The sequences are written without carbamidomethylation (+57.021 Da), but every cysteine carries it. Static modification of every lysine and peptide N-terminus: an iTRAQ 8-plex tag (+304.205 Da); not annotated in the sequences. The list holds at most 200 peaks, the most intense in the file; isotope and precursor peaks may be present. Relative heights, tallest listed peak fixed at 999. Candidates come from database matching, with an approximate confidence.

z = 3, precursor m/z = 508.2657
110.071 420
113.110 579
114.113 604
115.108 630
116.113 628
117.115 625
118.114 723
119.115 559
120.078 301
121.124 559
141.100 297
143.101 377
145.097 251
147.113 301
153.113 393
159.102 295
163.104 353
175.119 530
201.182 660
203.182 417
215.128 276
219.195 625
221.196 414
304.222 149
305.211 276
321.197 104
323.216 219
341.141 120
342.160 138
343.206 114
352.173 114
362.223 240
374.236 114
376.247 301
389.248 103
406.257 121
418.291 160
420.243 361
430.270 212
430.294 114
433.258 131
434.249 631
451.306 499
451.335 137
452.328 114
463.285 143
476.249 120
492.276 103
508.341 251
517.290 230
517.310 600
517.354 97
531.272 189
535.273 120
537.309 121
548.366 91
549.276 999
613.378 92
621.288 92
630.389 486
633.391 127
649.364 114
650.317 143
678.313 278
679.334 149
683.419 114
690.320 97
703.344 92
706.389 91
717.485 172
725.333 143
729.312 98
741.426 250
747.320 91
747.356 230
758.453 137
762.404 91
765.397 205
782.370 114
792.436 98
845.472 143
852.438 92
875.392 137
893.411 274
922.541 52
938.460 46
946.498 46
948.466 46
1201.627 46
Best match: EDESQLSAIAR (99%)
Modifications: only the fixed ones | Chemical formula: C56[13C]7H107N18[15N]O24 | Share of listed intensity explained: 44% | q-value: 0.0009 | Residues whose order the peaks leave open: A8-A10
What each peak is: 113.110 = tag reporter, 114.113 = tag reporter, 115.108 = tag reporter, 116.113 = tag reporter, 117.115 = tag reporter, 118.114 = tag reporter, 119.115 = tag reporter, 175.119 = y1, 305.211 = intact tag, 406.257 = a1, 430.270 = y4, 434.249 = b1, 517.310 = y5, 531.272 = b2-H2O, 549.276 = b2, 613.378 = y6-NH3, 630.389 = y6, 650.317 = a3, 678.313 = b3, 741.426 = y7-NH3, 747.356 = b4-H2O, 758.453 = y7, 845.472 = y8, 875.392 = b5-H2O, 893.411 = b5

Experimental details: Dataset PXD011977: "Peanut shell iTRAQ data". The analysed material came from Arachis hypogaea. Experimental condition: run type: fraction series; material: shell; extract: high-pH reversed-phase peptide fraction; itraq channels: mixed treatment conditions. Protein cleavage by trypsin. The peptides were measured on TripleTOF 5600.